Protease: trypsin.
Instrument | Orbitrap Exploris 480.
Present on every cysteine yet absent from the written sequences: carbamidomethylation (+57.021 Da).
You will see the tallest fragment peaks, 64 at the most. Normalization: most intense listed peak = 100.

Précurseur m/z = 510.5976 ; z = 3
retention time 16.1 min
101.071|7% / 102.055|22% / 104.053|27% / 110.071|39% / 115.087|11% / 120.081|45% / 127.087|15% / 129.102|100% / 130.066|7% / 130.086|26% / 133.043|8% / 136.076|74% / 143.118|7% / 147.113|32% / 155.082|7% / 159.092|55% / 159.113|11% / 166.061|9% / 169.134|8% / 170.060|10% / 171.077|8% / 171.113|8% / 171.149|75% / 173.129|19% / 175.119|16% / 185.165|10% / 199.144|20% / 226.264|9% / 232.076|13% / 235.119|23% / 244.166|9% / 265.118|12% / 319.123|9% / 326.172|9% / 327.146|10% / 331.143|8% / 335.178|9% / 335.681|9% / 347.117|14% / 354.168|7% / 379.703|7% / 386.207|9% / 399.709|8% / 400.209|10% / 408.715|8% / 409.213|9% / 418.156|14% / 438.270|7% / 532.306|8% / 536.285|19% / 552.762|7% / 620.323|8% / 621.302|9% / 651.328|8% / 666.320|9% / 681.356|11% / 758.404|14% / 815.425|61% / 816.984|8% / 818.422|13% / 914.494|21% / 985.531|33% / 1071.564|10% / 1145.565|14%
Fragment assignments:
129.102: y1-H2O
171.149: a2
815.425: y7
159.092: imm W
985.531: y9
147.113: y1
130.086: y1-NH3
102.055: imm E
914.494: y8
199.144: b2
758.404: y6
1145.565: y10
418.156: int. WCA
666.320: y11(2+)
532.306: y4
331.143: int. CAV
133.043: imm C(cam)
379.703: y6(2+)
101.071: imm Q
Sequence: VVWCAVGPEEQKK (99%)
Formula: C68H108N18O20S | Theoretical neutral mass: 1528.7708 Da | Share of listed intensity explained: 47% | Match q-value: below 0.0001